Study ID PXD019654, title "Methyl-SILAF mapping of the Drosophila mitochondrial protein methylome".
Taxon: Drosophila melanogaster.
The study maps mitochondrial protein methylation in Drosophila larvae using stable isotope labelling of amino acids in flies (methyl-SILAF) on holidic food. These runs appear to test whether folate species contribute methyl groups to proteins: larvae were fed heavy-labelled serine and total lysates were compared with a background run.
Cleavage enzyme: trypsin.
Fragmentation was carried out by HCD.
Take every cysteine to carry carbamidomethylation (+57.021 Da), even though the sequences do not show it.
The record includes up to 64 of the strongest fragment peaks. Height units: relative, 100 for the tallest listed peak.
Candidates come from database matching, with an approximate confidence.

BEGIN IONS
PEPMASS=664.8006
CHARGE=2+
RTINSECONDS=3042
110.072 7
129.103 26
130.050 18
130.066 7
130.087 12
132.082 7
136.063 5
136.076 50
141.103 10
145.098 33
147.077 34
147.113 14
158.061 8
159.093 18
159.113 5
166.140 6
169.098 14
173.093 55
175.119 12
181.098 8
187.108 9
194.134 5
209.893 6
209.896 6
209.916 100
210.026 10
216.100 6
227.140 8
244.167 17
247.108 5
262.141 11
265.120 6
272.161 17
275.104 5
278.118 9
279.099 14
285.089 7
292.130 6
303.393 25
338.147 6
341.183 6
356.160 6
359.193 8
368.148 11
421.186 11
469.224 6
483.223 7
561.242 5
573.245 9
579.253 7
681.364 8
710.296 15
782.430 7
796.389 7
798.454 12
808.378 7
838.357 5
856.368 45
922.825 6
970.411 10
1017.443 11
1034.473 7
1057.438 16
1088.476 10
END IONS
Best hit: TAVSNPGEHSAMQ
Assignment confidence: 99%
Chemical formula: C53H85N17O21S
Calculated monoisotopic mass: 1327.5827 Da
Bond coverage: 7 of 12
From protein: Small ribosomal subunit protein mS29 (mRpS29, Q9W253)
Location: 44-56
Taxon: Drosophila melanogaster
Ions assigned: immonium H 110.07 | y1-NH3 130.05 | a2 145.10 | y1 147.08 | b2 173.09 | a3 244.17 | b3 272.16 | y2 278.12 | b4-H2O 341.18 | internal SNPG 356.16 | b4 359.19 | internal PGEH 421.19 | y5 573.25 | internal PGEHSA 579.25 | y8-H2O 838.36 | y8 856.37 | y9 970.41 | y10 1057.44